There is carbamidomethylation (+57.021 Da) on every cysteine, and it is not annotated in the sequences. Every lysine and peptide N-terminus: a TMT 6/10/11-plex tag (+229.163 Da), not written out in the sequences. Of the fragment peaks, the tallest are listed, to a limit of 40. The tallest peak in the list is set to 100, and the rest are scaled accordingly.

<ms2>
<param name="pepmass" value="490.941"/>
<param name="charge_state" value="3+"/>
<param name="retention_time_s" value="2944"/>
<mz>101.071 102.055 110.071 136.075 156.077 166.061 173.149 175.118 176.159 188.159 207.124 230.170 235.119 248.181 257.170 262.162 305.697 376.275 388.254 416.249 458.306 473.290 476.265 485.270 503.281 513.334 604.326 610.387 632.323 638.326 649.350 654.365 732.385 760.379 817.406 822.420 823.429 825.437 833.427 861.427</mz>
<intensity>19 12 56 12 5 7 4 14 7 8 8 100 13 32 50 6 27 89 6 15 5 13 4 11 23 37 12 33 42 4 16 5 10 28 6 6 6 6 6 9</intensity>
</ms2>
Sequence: WSEQTPHK 99%
Formula: C61[13C]8H105N15[15N]2O18
Calculated mass: 1469.8033 Da
Intensity explained: 78%
Bonds covered: 7 of 7
Taxon: Bos taurus
Observed mass: 1469.801 Da
Order taken from the database: none
Assigned peaks: 376.275 (y1) | 513.334 (y2) | 257.170 (y2++) | 610.387 (y3) | 305.697 (y3++) | 416.249 (b1) | 503.281 (b2) | 632.323 (b3) | 760.379 (b4) | 861.427 (b5) | 388.254 (a1) | 604.326 (a3) | 732.385 (a4) | 485.270 (precursor-NH3+++) | 207.124 (internal PH-CO) | 235.119 (internal PH) | 101.071 (immonium Q) | 102.055 (immonium E) | 110.071 (immonium H) | 230.170 (whole tag)

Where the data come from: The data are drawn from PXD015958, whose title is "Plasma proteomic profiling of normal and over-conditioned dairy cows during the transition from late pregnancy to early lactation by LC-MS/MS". Sampled organism(s): Bos taurus. Recorded for this sample: strain: Holstein; material: blood plasma. Protease: trypsin. Measurements were performed with Q Exactive Plus as the instrument.